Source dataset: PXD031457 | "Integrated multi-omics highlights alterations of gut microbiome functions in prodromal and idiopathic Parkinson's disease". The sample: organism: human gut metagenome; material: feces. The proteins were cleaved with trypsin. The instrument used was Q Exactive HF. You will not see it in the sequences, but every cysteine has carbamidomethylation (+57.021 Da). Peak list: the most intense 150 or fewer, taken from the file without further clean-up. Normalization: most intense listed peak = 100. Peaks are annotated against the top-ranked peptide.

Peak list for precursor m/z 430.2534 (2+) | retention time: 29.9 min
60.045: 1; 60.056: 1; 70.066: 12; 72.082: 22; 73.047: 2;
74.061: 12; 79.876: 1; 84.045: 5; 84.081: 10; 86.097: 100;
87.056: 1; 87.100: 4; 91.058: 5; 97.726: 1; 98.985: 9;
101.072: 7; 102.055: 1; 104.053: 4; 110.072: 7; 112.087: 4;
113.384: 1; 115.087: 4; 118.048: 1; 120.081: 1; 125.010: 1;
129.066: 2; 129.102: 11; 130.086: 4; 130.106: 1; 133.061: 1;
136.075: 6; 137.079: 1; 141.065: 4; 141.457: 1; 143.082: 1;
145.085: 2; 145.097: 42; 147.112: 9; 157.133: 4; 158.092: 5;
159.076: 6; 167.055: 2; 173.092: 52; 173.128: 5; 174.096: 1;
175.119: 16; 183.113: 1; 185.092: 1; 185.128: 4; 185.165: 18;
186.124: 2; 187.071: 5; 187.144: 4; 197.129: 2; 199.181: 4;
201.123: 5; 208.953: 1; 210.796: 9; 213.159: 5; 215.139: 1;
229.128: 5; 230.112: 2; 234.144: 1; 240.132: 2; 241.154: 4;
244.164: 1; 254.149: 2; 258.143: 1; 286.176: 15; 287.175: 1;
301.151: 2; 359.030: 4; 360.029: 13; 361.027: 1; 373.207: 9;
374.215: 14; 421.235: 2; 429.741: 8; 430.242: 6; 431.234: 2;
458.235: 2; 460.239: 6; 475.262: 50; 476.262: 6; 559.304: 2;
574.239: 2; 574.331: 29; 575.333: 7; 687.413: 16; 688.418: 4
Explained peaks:
72.082 → immonium V
74.061 → a1
86.097 → immonium L/I
87.100 → immonium L/I 13C
101.072 → GA-CO internal
112.087 → immonium R-NH3
115.087 → AA-CO internal
129.066 → GA internal
141.065 → TG-H2O internal
143.082 → AA internal
145.097 → a2
157.133 → AL-CO internal
158.092 → y1-NH3
159.076 → TG internal
173.092 → b2
173.128 → VT-CO internal
174.096 → b2 13C
175.119 → y1
183.113 → VT-H2O internal
185.128 → AL internal
185.165 → LV-CO internal
201.123 → VT internal
213.159 → LV internal
229.128 → y2-NH3
230.112 → TGA internal
240.132 → VTG-H2O internal
258.143 → VTG internal
286.176 → b3
287.175 → b3 13C
301.151 → TGAA internal
374.215 → y4
458.235 → y5-NH3
475.262 → y5
476.262 → y5 13C
574.331 → y6
575.333 → y6 13C
687.413 → y7
688.418 → y7 13C
ID: TALVTGAAR
Est. probability: 0.65
Alternative assignments: TAIVTGAAR (0.35)
I/L variants: identical fragment masses.
Measured neutral mass: 858.492 Da